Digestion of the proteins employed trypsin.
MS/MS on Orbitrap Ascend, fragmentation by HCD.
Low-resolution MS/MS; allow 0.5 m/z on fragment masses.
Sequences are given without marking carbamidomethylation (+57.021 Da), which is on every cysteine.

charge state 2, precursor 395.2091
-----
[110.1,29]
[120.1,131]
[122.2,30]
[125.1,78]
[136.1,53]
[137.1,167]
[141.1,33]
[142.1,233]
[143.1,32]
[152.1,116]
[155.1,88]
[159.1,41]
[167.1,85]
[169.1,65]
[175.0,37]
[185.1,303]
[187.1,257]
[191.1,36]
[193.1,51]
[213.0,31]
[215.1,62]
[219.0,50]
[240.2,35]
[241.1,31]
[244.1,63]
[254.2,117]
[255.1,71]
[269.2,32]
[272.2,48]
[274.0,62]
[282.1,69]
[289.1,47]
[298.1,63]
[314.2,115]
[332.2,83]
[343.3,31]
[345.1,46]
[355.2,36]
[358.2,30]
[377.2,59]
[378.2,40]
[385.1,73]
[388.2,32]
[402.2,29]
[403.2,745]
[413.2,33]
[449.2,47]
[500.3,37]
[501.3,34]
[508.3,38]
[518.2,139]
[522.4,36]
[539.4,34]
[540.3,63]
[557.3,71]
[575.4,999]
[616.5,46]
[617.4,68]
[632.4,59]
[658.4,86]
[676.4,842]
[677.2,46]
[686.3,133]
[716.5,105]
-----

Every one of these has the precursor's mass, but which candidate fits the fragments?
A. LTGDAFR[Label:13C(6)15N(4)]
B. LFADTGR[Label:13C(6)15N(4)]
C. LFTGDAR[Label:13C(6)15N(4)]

LTGDAFR[Label:13C(6)15N(4)], choice A. Looking at matched b and y ions, we get 8 for A, 4 for B and 3 for C.

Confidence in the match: firm
What each peak is: 575.4 (y5), 676.4 (y6), 403.2 (y3), 185.1 (y1), 187.1 (a2), 518.2 (y4), 120.1 (imm(F)), 254.2 (b3-H2O), 314.2 (y2-H2O), 167.1 (y1-H2O), 332.2 (y2), 557.3 (y5-H2O), 244.1 (a3), 215.1 (b2), 272.2 (b3), 677.2 (y6 iso1), 500.3 (y4-H2O)